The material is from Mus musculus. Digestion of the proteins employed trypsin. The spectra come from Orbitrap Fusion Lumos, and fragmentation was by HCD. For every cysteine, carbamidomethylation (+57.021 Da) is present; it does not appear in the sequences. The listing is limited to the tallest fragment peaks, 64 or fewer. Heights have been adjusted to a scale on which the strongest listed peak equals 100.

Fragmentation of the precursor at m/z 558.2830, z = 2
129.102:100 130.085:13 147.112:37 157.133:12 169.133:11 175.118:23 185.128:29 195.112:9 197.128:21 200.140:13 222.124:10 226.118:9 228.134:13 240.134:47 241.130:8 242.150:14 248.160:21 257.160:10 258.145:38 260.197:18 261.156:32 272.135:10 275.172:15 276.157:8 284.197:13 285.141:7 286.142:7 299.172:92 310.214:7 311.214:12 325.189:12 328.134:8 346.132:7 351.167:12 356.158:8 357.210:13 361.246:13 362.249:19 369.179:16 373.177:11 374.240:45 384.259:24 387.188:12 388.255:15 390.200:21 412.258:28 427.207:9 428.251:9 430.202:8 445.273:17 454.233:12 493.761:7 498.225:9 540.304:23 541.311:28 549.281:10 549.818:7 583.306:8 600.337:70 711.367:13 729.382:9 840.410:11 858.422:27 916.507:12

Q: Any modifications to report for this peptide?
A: No reportable modification.

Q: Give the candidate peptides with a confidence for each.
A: EKEEPLNEK (99%)

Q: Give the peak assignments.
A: 129.10: y1-H2O, 600.34: y5, 240.13: b2-H2O, 258.15: b2, 147.11: y1, 858.42: y7, 390.20: y3, 369.18: b3-H2O, 711.37: y6-H2O, 130.09: y1-NH3, 325.19: int PLN, 387.19: b3, 454.23: int EPLN, 373.18: y3-NH3, 840.41: b7, 549.28: prec-H2O^2, 729.38: y6, 498.23: b4-H2O, 583.31: y5-NH3, 276.16: y2, 493.76: y8^2

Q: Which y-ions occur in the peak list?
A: y1, y2, y3, y5, y6, y7 and y8.

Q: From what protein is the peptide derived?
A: Mitochondrial inner membrane m-AAA protease component AFG3L2 (Afg3l2, Q8JZQ2), residues 791 to 799.